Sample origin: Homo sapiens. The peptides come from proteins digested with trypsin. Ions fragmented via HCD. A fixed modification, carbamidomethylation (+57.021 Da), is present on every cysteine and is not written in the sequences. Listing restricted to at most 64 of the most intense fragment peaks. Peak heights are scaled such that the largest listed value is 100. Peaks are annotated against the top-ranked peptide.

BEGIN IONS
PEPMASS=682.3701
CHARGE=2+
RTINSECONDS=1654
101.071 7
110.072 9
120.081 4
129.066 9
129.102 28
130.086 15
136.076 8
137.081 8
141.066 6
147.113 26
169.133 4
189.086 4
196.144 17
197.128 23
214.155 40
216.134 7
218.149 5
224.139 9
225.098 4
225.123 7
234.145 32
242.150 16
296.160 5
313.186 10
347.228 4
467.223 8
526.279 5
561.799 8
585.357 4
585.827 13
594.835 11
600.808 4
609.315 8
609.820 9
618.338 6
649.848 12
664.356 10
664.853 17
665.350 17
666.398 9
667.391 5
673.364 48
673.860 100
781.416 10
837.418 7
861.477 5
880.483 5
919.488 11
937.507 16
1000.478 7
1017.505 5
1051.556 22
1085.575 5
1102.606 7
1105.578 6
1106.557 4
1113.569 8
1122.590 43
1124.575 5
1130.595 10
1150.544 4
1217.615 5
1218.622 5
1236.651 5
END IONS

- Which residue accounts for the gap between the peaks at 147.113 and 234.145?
  The gap amounts to 87.032; the matching residue is serine (S) at residue mass 87.032.

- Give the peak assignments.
  147.113 y1 +K, 234.145 y2 +S, 347.228 y3 +I, 666.398 y5 +RY, 781.416 y6 +D, 880.483 y7 +V, 937.507 y8 +G, 1051.556 y9 +N, 526.279 y9(2+), 1122.590 y10 +A, 561.799 y10(2+), 618.338 y11(2+) +L, 242.150 b2 +QL, 313.186 b3 +A, 1017.505 b9, 1130.595 b10 +I, 1217.615 b11 +S, 609.315 b11(2+), 129.102 y1-H2O, 130.086 y1-NH3, 216.134 y2-H2O, 919.488 y8-H2O, 609.820 y11-NH3(2+), 224.139 b2-H2O, 225.123 b2-NH3, 296.160 b3-NH3, 467.223 b5-NH3, 837.418 b8-NH3, 1000.478 b9-NH3, 1113.569 b10-NH3, 600.808 b11-NH3(2+), 101.071 a1, 214.155 a2, 673.364 parent-H2O(2+), 673.860 parent-NH3(2+), 136.076 imm Y, 1218.622 b11 M+1

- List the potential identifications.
  QLANGVDRYISK, 0.99

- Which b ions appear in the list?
  b2, b3, b9, b10 and b11.

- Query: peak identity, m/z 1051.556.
  m/z: 1051.556 | Ion: y9 | Description: the last 9 residues (NGVDRYISK), charge 1+

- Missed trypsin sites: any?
  1; cleavage was missed after R8.

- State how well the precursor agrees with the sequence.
  Against the calculated m/z of 682.3701, the error is +0.1 ppm.